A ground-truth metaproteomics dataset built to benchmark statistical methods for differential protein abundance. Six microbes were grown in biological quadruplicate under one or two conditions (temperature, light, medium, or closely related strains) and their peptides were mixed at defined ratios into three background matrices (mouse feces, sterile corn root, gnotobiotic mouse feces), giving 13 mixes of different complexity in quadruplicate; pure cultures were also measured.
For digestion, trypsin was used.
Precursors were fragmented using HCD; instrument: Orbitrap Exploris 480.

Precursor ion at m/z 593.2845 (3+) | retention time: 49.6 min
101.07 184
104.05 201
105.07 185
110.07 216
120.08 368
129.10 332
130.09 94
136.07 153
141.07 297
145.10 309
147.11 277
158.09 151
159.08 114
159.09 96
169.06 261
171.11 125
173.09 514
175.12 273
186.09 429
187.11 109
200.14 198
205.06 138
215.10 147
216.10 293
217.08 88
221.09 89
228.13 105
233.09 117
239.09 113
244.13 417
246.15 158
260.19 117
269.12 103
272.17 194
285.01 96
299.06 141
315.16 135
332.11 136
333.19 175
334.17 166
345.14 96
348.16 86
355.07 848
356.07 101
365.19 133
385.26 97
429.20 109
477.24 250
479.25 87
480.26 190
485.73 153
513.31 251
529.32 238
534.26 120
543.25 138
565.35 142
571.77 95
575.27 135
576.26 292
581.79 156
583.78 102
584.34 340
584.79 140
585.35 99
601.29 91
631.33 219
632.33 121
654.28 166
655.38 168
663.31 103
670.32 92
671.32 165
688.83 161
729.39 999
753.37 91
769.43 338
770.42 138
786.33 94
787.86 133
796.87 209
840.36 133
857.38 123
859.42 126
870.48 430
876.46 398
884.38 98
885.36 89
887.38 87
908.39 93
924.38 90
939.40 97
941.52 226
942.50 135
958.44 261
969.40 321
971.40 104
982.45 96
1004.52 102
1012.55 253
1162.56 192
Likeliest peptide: ANSEDVGTQFPEEARK [99%]
Mods: none
Elemental formula: C74H116N22O29
Theoretical neutral mass: 1776.8279 Da
Intensity explained: 27%
Backbone bonds with an ion: 10 of 15
Ions assigned: immonium Q (101.07) | immonium F (120.08) | y(1)-H2O (129.10) | y(1)-NH3 (130.09) | y(1) (147.11) | a(2) (158.09) | b(2)-NH3 (169.06) | b(2) (186.09) | y(6)^2+ (365.19) | y(10)^2+ (581.79) | y(11)^2+ (631.33) | y(5) (632.33) | y(12)^2+ (688.83) | y(6) (729.39) | y(13)^2+ (753.37) | y(14)^2+ (796.87) | y(7)-NH3 (859.42) | y(7) (876.46) | b(9)-H2O (884.38) | b(9)-NH3 (885.36) | y(8) (1004.52) | y(10) (1162.56)